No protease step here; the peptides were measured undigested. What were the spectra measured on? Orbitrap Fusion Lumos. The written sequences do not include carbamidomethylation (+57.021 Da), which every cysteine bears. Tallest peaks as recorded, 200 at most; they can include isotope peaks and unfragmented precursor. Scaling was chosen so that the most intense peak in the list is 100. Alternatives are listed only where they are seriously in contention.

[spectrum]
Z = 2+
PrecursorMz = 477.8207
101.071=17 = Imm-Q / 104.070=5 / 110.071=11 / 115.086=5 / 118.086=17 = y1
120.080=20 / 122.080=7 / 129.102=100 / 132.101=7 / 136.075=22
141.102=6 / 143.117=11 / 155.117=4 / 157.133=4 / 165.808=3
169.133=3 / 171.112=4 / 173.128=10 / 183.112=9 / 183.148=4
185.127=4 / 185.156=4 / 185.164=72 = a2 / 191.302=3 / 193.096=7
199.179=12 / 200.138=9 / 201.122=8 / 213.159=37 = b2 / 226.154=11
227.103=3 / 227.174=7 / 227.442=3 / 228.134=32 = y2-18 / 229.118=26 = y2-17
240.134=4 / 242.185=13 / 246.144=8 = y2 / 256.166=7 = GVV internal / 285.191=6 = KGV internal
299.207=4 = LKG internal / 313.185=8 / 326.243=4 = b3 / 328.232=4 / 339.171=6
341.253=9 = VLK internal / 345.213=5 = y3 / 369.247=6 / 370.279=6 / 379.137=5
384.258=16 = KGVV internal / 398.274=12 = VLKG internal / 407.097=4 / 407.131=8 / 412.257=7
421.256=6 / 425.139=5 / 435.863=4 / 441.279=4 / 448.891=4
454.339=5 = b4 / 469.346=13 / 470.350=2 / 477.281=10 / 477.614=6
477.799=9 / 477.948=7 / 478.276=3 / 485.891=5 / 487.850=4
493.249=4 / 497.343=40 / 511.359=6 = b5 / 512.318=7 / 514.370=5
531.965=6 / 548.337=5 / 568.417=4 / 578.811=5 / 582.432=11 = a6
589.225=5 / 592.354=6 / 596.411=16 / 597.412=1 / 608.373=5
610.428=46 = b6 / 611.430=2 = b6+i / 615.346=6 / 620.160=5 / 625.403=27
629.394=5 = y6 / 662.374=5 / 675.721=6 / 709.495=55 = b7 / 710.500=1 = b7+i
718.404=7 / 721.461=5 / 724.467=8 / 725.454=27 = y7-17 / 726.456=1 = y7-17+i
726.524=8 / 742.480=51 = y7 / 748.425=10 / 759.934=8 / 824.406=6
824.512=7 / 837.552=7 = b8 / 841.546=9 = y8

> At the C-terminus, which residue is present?
V, valine.

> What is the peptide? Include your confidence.
IVLKGVVQV
P(correct): 0.99

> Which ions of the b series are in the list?
b2, b3, b4, b5, b6, b7 and b8.